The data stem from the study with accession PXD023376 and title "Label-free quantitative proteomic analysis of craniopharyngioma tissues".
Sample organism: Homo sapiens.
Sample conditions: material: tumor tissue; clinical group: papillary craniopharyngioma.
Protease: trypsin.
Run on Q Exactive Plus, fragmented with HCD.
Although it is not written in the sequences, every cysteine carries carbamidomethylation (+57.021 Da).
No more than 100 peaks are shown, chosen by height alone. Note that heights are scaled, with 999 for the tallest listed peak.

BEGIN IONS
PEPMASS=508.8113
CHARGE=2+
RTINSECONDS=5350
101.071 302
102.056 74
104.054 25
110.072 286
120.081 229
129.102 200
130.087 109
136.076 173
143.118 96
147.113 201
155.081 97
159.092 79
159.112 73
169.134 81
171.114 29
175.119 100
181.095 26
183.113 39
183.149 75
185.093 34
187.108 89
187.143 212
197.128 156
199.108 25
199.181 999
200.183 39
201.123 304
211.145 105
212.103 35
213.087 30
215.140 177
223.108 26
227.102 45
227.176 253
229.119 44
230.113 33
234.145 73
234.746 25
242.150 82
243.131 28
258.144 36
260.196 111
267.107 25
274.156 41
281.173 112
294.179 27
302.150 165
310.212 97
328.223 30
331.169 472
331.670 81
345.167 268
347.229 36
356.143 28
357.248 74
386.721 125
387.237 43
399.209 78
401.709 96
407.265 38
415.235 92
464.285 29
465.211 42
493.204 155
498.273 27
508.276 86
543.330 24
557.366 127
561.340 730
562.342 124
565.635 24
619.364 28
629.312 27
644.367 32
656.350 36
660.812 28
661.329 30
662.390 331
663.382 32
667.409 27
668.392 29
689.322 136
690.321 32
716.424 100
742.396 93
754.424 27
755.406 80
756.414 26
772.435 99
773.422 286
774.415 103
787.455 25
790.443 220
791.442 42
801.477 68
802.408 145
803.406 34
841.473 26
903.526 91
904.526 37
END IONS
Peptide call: LLQTPGFLK
ID confidence: 99%
Mods: none
Chemical formula: C49H81N11O12
Precursor error: +1.4 ppm
Protein's organism: Homo sapiens
Precursor neutral mass: 1015.608 Da
Ions assigned:
m/z 199.181: a2
m/z 561.340: y5
m/z 662.390: y6
m/z 101.071: imm. Q
m/z 773.422: y7-NH3
m/z 227.176: b2
m/z 120.081: imm. F
m/z 790.443: y7
m/z 147.113: y1
m/z 129.102: y1-H2O
m/z 302.150: int. PGF
m/z 386.721: y7-H2O++
m/z 562.342: y5 13C
m/z 281.173: y5++
m/z 260.196: y2
m/z 130.087: y1-NH3
m/z 772.435: y7-H2O
m/z 415.235: int. PGFL
m/z 903.526: y8
m/z 791.442: y7 13C
m/z 200.183: a2 13C
m/z 407.265: y3
m/z 904.526: y8 13C
m/z 644.367: y6-H2O
m/z 464.285: y4